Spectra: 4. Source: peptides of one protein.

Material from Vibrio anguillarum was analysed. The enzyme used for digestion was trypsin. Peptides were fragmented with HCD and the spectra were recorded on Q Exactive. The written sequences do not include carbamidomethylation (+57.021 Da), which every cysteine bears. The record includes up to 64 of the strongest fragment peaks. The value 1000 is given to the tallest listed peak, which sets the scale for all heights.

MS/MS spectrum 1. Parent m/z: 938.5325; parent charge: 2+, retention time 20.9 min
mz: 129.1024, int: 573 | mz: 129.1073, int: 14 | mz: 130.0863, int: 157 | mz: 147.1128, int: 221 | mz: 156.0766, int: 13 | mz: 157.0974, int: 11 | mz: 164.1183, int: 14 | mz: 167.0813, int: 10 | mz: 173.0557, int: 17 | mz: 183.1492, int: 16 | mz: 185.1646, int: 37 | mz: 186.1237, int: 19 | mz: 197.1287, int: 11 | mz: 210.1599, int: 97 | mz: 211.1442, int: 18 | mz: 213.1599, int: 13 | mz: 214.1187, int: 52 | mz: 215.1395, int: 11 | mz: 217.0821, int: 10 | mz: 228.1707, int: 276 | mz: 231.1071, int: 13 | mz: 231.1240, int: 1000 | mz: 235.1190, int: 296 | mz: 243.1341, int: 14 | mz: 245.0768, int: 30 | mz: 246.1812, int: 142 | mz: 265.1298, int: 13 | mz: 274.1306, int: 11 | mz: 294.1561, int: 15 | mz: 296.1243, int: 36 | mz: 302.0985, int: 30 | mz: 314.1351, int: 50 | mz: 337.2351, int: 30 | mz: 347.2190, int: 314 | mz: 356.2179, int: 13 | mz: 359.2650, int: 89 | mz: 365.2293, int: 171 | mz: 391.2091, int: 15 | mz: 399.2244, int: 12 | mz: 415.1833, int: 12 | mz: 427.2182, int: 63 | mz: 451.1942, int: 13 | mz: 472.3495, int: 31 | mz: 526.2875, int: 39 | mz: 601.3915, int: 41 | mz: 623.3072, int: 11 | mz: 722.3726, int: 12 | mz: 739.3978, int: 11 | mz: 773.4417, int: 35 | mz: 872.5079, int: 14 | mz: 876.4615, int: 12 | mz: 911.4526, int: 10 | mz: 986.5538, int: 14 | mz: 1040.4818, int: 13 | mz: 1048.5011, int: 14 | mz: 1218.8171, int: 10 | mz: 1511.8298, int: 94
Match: VKHPSEIVNVGDEILVK
Estimated confidence: near certain
Identified fragments:
y1 +K 147.1128
y2 +V 246.1812
y3 +L 359.2650
y4 +I 472.3495
y5 +E 601.3915
y7 +GD 773.4417
y8 +V 872.5079
y9 +N 986.5538
y14 1511.8298
b2 +VK 228.1707
b3 +H 365.2293
y1-H2O 129.1024
y1-NH3 130.0863
b2-H2O 210.1599
b2-NH3 211.1442
b3-H2O 347.2190
a3 337.2351
internal VG 157.0974
internal GD 173.0557
internal IV-CO 185.1646
internal VN-CO 186.1237
internal IV 213.1599
internal VN 214.1187
internal EI-CO 215.1395
internal SE 217.0821
internal HP 235.1190
internal EI 243.1341
internal DE 245.0768
internal PSE-H2O 296.1243
internal GDE 302.0985
internal PSE 314.1351
internal EIL 356.2179
internal GDEI 415.1833
internal PSEI 427.2182
internal HPSE 451.1942
internal PSEIV 526.2875

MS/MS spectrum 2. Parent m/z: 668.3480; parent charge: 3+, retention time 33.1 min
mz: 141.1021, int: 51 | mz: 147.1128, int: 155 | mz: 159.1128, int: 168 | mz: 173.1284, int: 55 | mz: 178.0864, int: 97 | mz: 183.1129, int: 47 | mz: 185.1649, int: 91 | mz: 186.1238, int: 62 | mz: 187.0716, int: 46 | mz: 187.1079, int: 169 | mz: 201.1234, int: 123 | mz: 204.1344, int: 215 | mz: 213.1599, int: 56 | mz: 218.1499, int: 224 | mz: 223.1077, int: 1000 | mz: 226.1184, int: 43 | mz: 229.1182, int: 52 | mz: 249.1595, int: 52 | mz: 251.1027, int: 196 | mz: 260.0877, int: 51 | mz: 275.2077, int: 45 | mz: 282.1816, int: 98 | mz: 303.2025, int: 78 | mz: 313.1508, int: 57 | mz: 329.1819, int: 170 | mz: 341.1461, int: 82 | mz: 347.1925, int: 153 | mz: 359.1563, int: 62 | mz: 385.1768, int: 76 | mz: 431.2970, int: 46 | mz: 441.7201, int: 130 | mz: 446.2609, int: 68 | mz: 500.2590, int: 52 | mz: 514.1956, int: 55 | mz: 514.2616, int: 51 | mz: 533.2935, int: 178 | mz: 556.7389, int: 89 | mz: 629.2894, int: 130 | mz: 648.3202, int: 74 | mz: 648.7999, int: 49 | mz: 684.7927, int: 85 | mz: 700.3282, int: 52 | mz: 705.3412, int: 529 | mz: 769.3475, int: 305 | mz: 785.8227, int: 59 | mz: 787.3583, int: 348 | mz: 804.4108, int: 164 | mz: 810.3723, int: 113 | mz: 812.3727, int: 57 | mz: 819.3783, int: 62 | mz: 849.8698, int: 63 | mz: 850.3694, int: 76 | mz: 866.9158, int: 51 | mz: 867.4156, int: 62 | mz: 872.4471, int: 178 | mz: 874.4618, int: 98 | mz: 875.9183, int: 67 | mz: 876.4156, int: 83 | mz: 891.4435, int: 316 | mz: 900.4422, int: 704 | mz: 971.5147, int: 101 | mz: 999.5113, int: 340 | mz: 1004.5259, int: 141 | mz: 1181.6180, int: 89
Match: DRIEDASLVLSVGDSVEAK
Estimated confidence: near certain
Identified fragments:
y1 +K 147.1128
y2 +A 218.1499
y3 +E 347.1925
y4 +V 446.2609
y5 +S 533.2935
y6 +D 648.3202
y7 +G 705.3412
y8 +V 804.4108
y9 +S 891.4435
y10 +L 1004.5259
b4 514.2616
b5 +D 629.2894
b6 +A 700.3282
b7 +S 787.3583
b8 +L 900.4422
b9 +V 999.5113
b9++ 500.2590
y2-NH3 201.1234
y3-H2O 329.1819
b7-H2O 769.3475
b7-H2O++ 385.1768
b8-H2O++ 441.7201
b11-H2O 1181.6180
a8 872.4471
a9 971.5147
internal SV-CO 159.1128
internal LV-CO 185.1649
internal DA 187.0716
internal SV 187.1079
internal LV 213.1599
internal VE 229.1182
internal GDS 260.0877
internal SVGD 359.1563

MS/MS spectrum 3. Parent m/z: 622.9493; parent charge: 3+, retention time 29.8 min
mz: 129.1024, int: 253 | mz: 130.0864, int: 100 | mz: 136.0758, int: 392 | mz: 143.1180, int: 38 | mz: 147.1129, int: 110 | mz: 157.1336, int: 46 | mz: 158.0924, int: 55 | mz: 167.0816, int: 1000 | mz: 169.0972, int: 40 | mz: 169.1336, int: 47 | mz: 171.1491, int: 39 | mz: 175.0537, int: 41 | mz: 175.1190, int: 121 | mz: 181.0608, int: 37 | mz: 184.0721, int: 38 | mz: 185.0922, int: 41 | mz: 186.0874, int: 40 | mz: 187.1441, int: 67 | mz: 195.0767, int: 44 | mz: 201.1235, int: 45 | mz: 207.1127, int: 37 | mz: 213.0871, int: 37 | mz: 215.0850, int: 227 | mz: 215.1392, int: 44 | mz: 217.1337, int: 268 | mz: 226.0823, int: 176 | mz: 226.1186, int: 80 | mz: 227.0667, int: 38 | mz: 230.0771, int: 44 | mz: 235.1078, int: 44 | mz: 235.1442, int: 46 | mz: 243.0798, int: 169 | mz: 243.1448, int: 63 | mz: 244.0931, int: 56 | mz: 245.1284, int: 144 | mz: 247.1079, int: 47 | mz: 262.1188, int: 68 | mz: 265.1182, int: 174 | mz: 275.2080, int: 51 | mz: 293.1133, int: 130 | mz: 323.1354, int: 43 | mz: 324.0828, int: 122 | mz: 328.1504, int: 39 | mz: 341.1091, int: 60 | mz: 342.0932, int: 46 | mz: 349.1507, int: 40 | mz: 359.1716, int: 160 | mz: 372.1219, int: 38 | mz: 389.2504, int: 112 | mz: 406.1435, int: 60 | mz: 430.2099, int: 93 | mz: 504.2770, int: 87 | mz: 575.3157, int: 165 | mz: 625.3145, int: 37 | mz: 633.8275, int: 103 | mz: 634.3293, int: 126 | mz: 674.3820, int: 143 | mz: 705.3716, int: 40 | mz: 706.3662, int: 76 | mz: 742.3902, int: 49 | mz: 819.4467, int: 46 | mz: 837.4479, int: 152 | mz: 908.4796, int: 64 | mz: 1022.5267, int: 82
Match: [-17.0265]-QMENDPFNAYVADNKK
Estimated confidence: near certain
Identified fragments:
y1 +K 147.1129
y2 +K 275.2080
y3 +N 389.2504
y4 +D 504.2770
y5 +A 575.3157
y6 +V 674.3820
y7 +Y 837.4479
y8 +A 908.4796
y9 +N 1022.5267
y11++ +PF 633.8275
b2 +[-17.0265]-QM 243.0798
b3 +E 372.1219
y1-H2O 129.1024
y1-NH3 130.0864
y11-NH3++ 625.3145
a2 215.0850
internal NAY 349.1507
internal PFN 359.1716
internal PFNA 430.2099
imm. Y 136.0758
y11++ 13C 634.3293

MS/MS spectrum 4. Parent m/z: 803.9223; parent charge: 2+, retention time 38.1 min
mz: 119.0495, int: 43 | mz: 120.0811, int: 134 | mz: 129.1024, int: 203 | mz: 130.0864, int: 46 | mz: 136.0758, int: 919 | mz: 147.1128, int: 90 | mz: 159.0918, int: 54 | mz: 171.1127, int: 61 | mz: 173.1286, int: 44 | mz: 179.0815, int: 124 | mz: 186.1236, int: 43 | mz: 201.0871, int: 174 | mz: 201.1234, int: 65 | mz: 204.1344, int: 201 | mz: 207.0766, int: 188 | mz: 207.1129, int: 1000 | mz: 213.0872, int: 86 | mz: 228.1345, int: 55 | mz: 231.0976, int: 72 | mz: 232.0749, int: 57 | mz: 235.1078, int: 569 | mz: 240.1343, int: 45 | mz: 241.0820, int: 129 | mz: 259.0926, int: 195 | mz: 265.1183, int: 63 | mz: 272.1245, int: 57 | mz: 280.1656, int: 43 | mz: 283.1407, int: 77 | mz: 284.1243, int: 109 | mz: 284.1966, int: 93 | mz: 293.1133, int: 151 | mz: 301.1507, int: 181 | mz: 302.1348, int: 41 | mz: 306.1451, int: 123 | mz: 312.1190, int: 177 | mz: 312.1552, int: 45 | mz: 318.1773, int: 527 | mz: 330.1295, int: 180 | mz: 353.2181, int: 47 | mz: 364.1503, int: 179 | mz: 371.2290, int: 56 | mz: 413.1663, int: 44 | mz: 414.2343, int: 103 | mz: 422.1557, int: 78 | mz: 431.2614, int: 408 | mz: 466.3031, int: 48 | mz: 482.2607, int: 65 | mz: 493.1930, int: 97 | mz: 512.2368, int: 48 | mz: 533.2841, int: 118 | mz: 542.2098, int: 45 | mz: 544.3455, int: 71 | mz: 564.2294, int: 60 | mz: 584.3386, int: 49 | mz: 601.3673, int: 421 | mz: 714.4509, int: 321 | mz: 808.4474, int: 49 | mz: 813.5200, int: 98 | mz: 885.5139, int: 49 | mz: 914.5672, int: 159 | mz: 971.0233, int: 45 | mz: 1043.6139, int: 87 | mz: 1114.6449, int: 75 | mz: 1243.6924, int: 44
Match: AYEEAETVIGIINGK
Estimated confidence: near certain
Identified fragments:
y1 +K 147.1128
y2 +G 204.1344
y3 +N 318.1773
y4 +I 431.2614
y5 +I 544.3455
y6 +G 601.3673
y7 +I 714.4509
y8 +V 813.5200
y9 +T 914.5672
y10 +E 1043.6139
y11 +A 1114.6449
y12 +E 1243.6924
b2 +AY 235.1078
b3 +E 364.1503
b4 +E 493.1930
b5 +A 564.2294
y1-H2O 129.1024
y1-NH3 130.0864
y2-H2O 186.1236
y3-NH3 301.1507
y4-NH3 414.2343
y6-NH3 584.3386
a2 207.1129
internal IG 171.1127
internal TV-CO 173.1286
internal EA 201.0871
internal TV 201.1234
internal ET-H2O 213.0872
internal IN 228.1345
internal ET 231.0976
internal EE-H2O 241.0820
internal EE 259.0926
internal YE-CO 265.1183
internal AET-H2O 284.1243
internal IGI 284.1966
internal YE 293.1133
internal AET 302.1348
internal EEA-H2O 312.1190
internal EEA 330.1295
internal TVIG 371.2290
internal YEE 422.1557
imm. Y 136.0758

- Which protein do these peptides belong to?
  30S ribosomal protein S1 (rpsA, A0A191W300).

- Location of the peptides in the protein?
  AYEEAETVIGIINGK (101-115), VKHPSEIVNVGDEILVK (228-244), QMENDPFNAYVADNKK (435-450), DRIEDASLVLSVGDSVEAK (486-504).

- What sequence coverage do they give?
  Of 556 residues, they cover 67 (12%).